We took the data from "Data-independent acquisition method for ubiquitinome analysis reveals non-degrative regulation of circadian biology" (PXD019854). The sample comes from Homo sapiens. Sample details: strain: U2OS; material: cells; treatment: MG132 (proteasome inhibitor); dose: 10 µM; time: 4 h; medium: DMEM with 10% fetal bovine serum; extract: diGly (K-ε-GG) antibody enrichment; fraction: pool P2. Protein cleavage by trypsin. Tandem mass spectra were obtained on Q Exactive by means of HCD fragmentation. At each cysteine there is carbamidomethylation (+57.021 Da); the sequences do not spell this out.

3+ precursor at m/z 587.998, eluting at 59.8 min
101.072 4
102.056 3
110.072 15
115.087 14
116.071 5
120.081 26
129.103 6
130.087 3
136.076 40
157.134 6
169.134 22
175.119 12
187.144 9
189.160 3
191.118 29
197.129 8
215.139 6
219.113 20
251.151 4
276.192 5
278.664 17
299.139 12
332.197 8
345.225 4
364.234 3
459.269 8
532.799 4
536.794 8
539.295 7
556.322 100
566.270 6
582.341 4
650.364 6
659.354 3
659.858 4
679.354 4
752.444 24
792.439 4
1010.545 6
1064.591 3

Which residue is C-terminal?
Residue: arginine (R).

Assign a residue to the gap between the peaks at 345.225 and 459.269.
A residue mass of 114.043, that of asparagine (N), matches the observed gap of 114.044.

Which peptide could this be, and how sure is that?
AFILHK(+114.04)ADPVPNGLR
ID confidence: secure, 99%

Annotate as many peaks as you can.
y5 = 556.322; a2 = 191.118; F immonium = 120.081; y7 = 752.444; PV-CO internal = 169.134; b2 = 219.113; y5(2+) = 278.664; H immonium = 110.072; y1 = 175.119; y4 = 459.269; PV internal = 197.129; b3 = 332.197; y5-NH3 = 539.295; HK(+114.04)AD internal = 566.270; b8 = 1010.545; b5 = 582.341; LH internal = 251.151; y11(2+)+i = 659.858; y3 = 345.225; y11(2+) = 659.354; ILH internal = 364.234

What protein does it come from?
Sodium-dependent phosphate transporter 1 (SLC20A1, Q8WUM9), residues 182 to 196.

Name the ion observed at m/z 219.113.
Ion: b2. m/z: 219.113. Corresponds to the first 2 residues (AF), charge 1+.